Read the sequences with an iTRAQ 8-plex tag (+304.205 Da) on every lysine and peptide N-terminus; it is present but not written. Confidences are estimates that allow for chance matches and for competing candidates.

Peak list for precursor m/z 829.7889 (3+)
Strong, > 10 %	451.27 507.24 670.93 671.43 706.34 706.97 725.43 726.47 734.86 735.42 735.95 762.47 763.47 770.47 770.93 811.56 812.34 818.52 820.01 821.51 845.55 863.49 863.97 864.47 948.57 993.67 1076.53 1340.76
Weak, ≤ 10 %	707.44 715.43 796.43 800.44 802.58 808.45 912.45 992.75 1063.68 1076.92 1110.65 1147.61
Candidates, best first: {"LLSNLFANYAGADAPVDK": "90%"}
Elemental formula: C99[13C]14H179N27[15N]2O33
Precursor mass error: -7.3 ppm
Matched intensity: 57%
Backbone bonds with an ion: 10 of 17
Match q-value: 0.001
From protein: Myosin-7 (Myh7, P02564)
Position in protein: 616-633
Neutral mass: 2486.345 Da
Order not shown by the fragments: L1-L5, N8-Y9, D13-A14, V16-D17
Peak identities:
mz,ion
451.27,y1
670.93,b9++
706.34,b10++
715.43,b4-NH3
734.86,b11++
762.47,y4
763.47,y4 isotope
770.47,b12++
845.55,b5
863.49,b14++
912.45,b15++
948.57,y6
992.75,b6
1063.68,b7
1076.53,y8
1147.61,y9
1340.76,b9

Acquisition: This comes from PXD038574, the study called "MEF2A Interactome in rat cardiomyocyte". Origin (species): Rattus norvegicus. Recorded for this sample: strain: Sprague Dawley; material: primary neonatal cardiomyocytes; treatment: anti-Flag immunoprecipitation; medium: DMEM/F12 with 10% fetal bovine serum; mixed conditions: 3 Flag-MEF2A transfected and 3 non-transfected control IPs. The sample was digested using trypsin. Spectra were recorded on Orbitrap Fusion using CID fragmentation. Low-resolution MS/MS; allow 0.5 m/z on fragment masses.